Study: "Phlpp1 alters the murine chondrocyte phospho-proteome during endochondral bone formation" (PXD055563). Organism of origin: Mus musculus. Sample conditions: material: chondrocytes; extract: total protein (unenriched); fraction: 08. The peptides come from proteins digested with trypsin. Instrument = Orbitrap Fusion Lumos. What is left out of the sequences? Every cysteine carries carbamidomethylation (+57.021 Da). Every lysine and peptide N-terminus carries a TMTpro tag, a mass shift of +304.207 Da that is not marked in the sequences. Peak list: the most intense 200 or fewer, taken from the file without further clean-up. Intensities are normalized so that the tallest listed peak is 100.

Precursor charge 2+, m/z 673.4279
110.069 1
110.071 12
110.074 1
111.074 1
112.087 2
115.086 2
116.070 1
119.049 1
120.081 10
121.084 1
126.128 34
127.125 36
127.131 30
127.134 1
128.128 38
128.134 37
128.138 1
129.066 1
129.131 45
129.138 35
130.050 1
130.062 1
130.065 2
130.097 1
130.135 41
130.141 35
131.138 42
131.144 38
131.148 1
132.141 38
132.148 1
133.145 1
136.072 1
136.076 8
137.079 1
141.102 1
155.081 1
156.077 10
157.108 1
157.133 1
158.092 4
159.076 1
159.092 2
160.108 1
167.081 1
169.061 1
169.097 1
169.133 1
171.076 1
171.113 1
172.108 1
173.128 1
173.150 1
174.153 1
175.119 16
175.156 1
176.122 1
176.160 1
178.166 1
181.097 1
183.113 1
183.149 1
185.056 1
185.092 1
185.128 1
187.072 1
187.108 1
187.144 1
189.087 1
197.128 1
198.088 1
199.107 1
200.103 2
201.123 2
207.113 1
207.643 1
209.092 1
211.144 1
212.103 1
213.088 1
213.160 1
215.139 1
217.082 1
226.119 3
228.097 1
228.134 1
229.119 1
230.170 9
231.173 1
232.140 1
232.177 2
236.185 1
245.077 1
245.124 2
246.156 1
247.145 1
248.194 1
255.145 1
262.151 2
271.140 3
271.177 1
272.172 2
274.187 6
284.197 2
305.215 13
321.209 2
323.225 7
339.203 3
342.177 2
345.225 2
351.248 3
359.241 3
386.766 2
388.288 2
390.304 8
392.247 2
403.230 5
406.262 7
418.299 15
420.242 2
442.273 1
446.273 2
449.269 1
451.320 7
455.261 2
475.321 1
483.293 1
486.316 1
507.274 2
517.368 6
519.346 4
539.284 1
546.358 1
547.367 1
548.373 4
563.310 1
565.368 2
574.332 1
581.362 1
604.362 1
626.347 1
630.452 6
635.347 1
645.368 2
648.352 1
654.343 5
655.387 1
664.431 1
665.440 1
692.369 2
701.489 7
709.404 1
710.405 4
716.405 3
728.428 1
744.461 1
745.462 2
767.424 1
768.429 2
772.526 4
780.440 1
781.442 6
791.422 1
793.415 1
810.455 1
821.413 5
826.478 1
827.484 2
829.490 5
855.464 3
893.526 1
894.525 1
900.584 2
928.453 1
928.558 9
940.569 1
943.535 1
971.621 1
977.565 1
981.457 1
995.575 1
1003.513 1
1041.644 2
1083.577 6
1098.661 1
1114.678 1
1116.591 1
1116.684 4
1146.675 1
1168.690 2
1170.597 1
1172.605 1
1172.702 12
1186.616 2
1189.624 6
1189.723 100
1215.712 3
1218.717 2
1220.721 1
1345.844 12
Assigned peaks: 175.119 = y1 | 262.151 = y2 | 446.273 = y4 | 574.332 = y5 | 645.368 = y6 | 716.405 = y7 | 829.490 = y8 | 928.558 = y9 | 418.299 = b1 | 517.368 = b2 | 630.452 = b3 | 701.489 = b4 | 772.526 = b5 | 900.584 = b6 | 971.621 = b7 | 157.108 = y1-H2O | 158.092 = y1-NH3 | 245.124 = y2-NH3 | 390.304 = a1 | 1345.844 = p | 271.140 = internal-AAQ | 284.197 = internal-VLA | 342.177 = internal-AAQA | 112.087 = Imm-R-NH3 | 305.215 = tag ion | 126.128 = tag reporter | 127.125 = tag reporter | 127.131 = tag reporter | 127.134 = tag reporter | 128.128 = tag reporter | 128.134 = tag reporter | 128.138 = tag reporter | 129.131 = tag reporter | 129.138 = tag reporter | 130.135 = tag reporter | 130.141 = tag reporter | 131.138 = tag reporter | 131.144 = tag reporter | 131.148 = tag reporter | 132.141 = tag reporter | 132.148 = tag reporter | 133.145 = tag reporter | 176.122 = y1 13C
ID: IVLAAQAISR
Match confidence: likely
Other candidates: LVLAAQALSR, unlikely
Observed mass: 1344.841 Da